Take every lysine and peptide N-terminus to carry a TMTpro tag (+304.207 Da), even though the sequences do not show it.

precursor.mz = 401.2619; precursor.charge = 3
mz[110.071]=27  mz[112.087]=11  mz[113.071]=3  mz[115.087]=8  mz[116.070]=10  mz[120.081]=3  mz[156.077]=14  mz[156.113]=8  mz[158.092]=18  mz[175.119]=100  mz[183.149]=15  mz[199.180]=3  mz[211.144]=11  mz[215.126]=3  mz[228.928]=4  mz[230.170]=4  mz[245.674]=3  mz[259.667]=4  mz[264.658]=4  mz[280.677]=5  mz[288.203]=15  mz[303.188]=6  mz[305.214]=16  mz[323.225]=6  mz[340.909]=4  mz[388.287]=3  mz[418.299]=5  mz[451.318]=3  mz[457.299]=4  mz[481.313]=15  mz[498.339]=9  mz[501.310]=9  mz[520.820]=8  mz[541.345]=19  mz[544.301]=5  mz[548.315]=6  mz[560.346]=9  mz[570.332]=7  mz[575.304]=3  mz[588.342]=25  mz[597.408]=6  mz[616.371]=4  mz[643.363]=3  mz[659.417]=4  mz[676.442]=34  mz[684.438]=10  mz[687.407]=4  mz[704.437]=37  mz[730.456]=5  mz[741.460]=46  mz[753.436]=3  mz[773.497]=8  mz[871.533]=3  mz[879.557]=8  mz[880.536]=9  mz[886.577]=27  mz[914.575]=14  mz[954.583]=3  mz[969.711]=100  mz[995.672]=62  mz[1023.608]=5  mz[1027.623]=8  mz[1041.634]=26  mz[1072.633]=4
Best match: RGSVPILR
How sure: high
PTMs: only the fixed ones
Mass error: +0.9 ppm
Backbone bonds with an ion: 6 of 7
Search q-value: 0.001
Protein match: Protein 4.2 (Epb42, P49222)
Position in protein: 246-253
Organism: Mus musculus
Explained peaks: 112.087 imm. R-NH3, 158.092 y1-NH3+, 175.119 y1+, 288.203 y2+, 303.188 b3++, 305.214 intact tag, 481.313 y4-NH3+, 498.339 y4+, 501.310 b2-NH3+, 588.342 b3-NH3+, 597.408 y5+, 676.442 a4+, 684.438 y6+, 687.407 b4-NH3+, 704.437 b4+, 741.460 y7+, 886.577 a6+, 914.575 b6+

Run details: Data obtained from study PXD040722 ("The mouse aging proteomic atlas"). The sample comes from Mus musculus. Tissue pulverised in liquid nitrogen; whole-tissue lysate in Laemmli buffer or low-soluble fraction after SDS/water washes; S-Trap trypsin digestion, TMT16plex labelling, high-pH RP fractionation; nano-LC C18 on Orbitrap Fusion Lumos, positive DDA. The sample: strain: C57BL/6J; genotype: wild type; mixed in run: ages 6, 15, 24 and 30 months. Digestion: trypsin. The data come from Orbitrap Fusion Lumos.